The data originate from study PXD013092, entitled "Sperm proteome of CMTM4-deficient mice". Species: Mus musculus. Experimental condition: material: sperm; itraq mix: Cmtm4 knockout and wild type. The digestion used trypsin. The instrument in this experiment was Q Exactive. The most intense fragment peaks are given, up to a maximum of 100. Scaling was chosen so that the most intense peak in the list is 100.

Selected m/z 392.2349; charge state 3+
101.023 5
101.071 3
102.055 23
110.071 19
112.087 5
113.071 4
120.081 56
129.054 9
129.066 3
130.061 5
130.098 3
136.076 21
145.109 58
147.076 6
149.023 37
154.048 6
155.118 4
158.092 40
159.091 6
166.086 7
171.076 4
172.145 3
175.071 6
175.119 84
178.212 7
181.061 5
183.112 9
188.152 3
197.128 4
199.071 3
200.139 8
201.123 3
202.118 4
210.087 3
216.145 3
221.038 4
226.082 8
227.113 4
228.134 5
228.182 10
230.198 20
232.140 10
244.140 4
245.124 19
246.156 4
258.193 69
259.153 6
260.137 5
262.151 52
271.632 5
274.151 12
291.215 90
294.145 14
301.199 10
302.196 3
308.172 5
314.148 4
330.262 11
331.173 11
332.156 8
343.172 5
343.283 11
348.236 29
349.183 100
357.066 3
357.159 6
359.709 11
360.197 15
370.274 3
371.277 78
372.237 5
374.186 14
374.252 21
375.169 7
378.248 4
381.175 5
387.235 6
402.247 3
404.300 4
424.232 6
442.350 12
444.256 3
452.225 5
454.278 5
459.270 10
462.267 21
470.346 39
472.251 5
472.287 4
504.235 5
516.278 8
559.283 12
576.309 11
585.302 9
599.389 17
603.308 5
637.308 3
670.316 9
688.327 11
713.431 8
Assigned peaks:
- y1, 175.119
- y2, 262.151
- y3, 349.183
- y4, 462.267
- y5, 576.309
- b1, 258.193
- b2, 371.277
- b3, 470.346
- b4, 599.389
- b5, 713.431
- y1-NH3, 158.092
- y2-H2O, 244.140
- y2-NH3, 245.124
- y3-H2O, 331.173
- y3-NH3, 332.156
- y4-H2O, 444.256
- y5-NH3, 559.283
- y6-NH3, 688.327
- a1, 230.198
- a2, 343.283
- a3, 442.350
- internal SS-CO, 147.076
- internal SS, 175.071
- internal LS-H2O, 183.112
- internal NL-CO, 200.139
- internal LS, 201.123
- internal NL, 228.134
- E immonium, 102.055
- R-NH3 immonium, 112.087
- cleaved tag, 145.109
Likeliest peptide: [+144.1021]-LIVENLSSR - 99%
Formula: C48[13C]3H91N14[15N]O16 | Precursor error: -0.9 ppm | Backbone bonds with an ion: 8 of 8 | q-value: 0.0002 | Neutral mass: 1173.683 Da | Order taken from the database: none